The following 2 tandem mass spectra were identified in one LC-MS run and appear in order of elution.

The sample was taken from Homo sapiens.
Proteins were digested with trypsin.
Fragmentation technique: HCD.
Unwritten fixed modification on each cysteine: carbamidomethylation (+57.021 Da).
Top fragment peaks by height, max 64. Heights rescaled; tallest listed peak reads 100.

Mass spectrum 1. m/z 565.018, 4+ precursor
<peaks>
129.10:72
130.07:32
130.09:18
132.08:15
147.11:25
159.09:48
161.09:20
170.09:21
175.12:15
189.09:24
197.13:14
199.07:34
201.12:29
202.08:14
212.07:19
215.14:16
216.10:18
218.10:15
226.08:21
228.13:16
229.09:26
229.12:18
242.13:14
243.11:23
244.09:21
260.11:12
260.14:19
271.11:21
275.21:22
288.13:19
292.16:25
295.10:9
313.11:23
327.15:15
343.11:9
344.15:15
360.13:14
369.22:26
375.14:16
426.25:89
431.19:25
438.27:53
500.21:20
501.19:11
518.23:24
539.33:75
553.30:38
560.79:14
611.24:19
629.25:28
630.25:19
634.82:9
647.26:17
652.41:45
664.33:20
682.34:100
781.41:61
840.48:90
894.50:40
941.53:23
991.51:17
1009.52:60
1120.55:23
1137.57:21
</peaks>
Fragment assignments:
m/z 147.11: y1 +K
m/z 275.21: y2 +K
m/z 438.27: y3 +Y
m/z 553.30: y4 +D
m/z 682.34: y5 +E
m/z 781.41: y6 +V
m/z 894.50: y7 +L
m/z 1009.52: y8 +D
m/z 1137.57: y9 +Q
m/z 634.82: y10++ +M
m/z 189.09: b2 +TS
m/z 431.19: b4 +QN
m/z 518.23: b5 +S
m/z 647.26: b6 +E
m/z 129.10: y1-H2O
m/z 130.09: y1-NH3
m/z 664.33: y5-H2O
m/z 991.51: y8-H2O
m/z 1120.55: y9-NH3
m/z 560.79: y9-NH3++
m/z 500.21: b5-H2O
m/z 501.19: b5-NH3
m/z 629.25: b6-H2O
m/z 630.25: b6-NH3
m/z 161.09: a2
m/z 201.12: internal DL-CO
m/z 202.08: internal NS
m/z 216.10: internal SQ
m/z 228.13: internal LN
m/z 229.09: internal NN
m/z 229.12: internal DL
m/z 243.11: internal QN
m/z 244.09: internal QD
m/z 260.11: internal MQ
m/z 292.16: internal YK
m/z 344.15: internal VED
m/z 360.13: internal NNM
m/z 375.14: internal MQD
What it could be:
  TSQNSELNNMQDLVEDYKK with an M+1 precursor 90%
Explained intensity: 58%; Protein match: Keratin, type II cytoskeletal 2 epidermal (KRT2, P35908)

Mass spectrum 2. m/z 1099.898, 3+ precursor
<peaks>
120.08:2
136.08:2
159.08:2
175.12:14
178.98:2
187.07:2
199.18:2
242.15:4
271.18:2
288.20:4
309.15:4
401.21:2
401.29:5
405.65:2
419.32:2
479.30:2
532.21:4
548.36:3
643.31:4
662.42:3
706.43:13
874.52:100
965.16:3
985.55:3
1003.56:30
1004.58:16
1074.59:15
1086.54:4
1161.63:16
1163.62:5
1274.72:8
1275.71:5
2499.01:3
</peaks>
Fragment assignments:
m/z 175.12: y1 +R
m/z 288.20: y2 +I
m/z 401.29: y3 +L
m/z 548.36: y4 +F
m/z 706.43: y6 +GT
m/z 874.52: y8 +PA
m/z 1003.56: y9 +E
m/z 1074.59: y10 +A
m/z 1161.63: y11 +S
m/z 1274.72: y12 +L
m/z 242.15: b2 +LQ
m/z 271.18: y2-NH3
m/z 985.55: y9-H2O
m/z 159.08: internal SA
m/z 187.07: internal GE
m/z 120.08: immonium F
m/z 136.08: immonium Y
What it could be:
  LQESGFYWSAVTGGEANLLLSAEPAGTFLIR 90%
Explained intensity: 78%; Protein match: Suppressor of cytokine signaling 3 (SOCS3, O14543)